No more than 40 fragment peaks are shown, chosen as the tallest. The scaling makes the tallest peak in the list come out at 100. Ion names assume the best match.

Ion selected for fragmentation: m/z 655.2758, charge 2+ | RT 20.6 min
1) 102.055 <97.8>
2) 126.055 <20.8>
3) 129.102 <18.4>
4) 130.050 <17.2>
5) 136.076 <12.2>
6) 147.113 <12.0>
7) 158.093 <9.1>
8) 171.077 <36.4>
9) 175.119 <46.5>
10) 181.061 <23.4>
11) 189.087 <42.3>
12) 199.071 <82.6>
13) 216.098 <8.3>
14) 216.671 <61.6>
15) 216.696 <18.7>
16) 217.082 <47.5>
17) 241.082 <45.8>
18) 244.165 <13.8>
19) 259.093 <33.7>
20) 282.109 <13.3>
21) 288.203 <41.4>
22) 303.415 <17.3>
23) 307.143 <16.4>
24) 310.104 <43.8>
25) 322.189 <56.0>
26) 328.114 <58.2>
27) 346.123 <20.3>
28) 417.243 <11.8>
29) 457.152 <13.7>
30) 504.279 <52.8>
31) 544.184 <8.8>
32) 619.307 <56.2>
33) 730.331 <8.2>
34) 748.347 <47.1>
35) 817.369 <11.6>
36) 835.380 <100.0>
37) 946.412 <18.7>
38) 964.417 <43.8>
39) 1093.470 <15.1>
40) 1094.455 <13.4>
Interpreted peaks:
  102.055 a1
  158.093 y1-NH3
  175.119 y1
  189.087 a2
  199.071 b2-H2O
  217.082 b2
  241.082 internal EE-H2O
  259.093 internal EE
  288.203 y2
  328.114 b3-H2O
  346.123 b3
  417.243 y3
  457.152 b4-H2O
  504.279 y4
  544.184 b5-H2O
  619.307 y5
  730.331 y6-H2O
  748.347 y6
  817.369 y7-H2O
  835.380 y7
  946.412 y8-H2O
  964.417 y8
  1093.470 y9
Leading candidate: ESEESEDSELR
Confidence: 0.99
Theoretical neutral mass: 1308.5317 Da; Intensity explained: 69%; Cleavages seen: 9 of 10; Residues whose order the peaks leave open: E1-S2

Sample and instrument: The proteins underwent trypsin digestion. MS/MS fragmentation: HCD.